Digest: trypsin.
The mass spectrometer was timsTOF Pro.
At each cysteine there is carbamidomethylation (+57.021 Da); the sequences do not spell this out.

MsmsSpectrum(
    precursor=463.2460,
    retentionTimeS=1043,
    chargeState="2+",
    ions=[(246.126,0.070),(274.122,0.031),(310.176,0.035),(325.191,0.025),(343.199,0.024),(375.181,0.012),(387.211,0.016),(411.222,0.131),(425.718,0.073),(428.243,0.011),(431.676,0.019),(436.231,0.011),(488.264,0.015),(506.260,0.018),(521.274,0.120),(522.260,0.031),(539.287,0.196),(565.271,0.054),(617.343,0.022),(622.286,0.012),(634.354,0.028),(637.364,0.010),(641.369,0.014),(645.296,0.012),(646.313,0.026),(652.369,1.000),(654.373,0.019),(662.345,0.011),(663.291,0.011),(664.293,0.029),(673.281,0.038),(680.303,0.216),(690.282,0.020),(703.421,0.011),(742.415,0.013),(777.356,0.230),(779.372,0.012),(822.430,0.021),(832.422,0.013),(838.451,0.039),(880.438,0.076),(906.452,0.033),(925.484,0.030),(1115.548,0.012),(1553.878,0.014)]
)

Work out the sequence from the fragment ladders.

With a charge of 2+, the precursor at m/z 463.2460 amounts to 924.477 Da as a neutral molecule.

y series, C-terminal end first, starting from the mass of water plus a proton (19.018):
y2 310.176: +291.158 = maybe K + Y; order not shown
y3 411.222: +101.046 = T
y4 539.287: +128.065 = Q
y5 652.369: +113.082 = L/I
y6 838.451: +186.082 = W
Mass difference, last y ion to MH+: 87.03 = S

From the N-terminus, the b series, with one proton (1.007) as its origin:
b2 274.122: +273.115 = maybe C(+57.02) + L/I, or S + W; order not shown
b? 779.372: +505.250 = a gap that this step does not resolve
The whole peptide (MH+ - H2O) lies 128.10 above the last b ion, matching K

Between the cleavages of b 779.372 and y 310.176, by the precursor mass: 163.06 = Y

Peptide matched to the spectrum: SWIQTYK, computed mass 924.471 Da. The ladders do not distinguish L from I.

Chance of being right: 0.99
Marked peaks: 310.176 y2; 411.222 y3; 539.287 y4; 652.369 y5; 838.451 y6; 274.122 b2; 779.372 b6; 521.274 y4-H2O; 522.260 y4-NH3; 634.354 y5-H2O; 246.126 a2; 925.484 precursor; 325.191 int IQT-H2O; 343.199 int IQT; 506.260 int IQTY